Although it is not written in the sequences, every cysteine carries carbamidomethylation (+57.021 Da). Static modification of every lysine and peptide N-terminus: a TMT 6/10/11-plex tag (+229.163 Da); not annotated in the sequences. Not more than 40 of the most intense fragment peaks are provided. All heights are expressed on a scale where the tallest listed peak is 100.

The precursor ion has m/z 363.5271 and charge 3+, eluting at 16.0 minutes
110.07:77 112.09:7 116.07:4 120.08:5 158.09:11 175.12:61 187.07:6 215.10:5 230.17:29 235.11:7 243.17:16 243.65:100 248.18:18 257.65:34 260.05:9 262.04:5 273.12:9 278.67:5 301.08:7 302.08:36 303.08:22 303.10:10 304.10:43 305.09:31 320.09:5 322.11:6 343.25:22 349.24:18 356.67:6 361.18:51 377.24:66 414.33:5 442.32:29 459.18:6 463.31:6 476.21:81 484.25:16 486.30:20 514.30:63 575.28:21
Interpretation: FHVDADR [99%]
Modified residues: only the fixed ones; Calculated mass: 1087.5613 Da; Precursor mass error: -1.7 ppm; Intensity explained: 59%; Backbone bonds with an ion: 5 of 6; Protein match: 5-methyltetrahydropteroyltriglutamate--homocysteine methyltransferase (metE, A0ABX6NJU3); Protein positions: 130-136; Taxon: Oceanidesulfovibrio marinus
Fragment assignments:
  476.21 y4
  110.07 imm. H
  377.24 b1
  514.30 b2
  175.12 y1
  361.18 y3
  257.65 b2 2+
  230.17 whole tag
  575.28 y5
  486.30 a2
  349.24 a1
  158.09 y1-NH3
  273.12 y2-NH3
  112.09 imm. R-NH3
  356.67 y6 2+
  187.07 internal-DA
  459.18 y4-NH3
  120.08 imm. F
  215.10 internal-VD

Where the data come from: Source organism: Oceanidesulfovibrio marinus. Conditions of this sample: run type: fraction series; strain: CS1; material: cells. Protease used: trypsin. Acquisition details: instrument Q Exactive Plus, fragmentation HCD.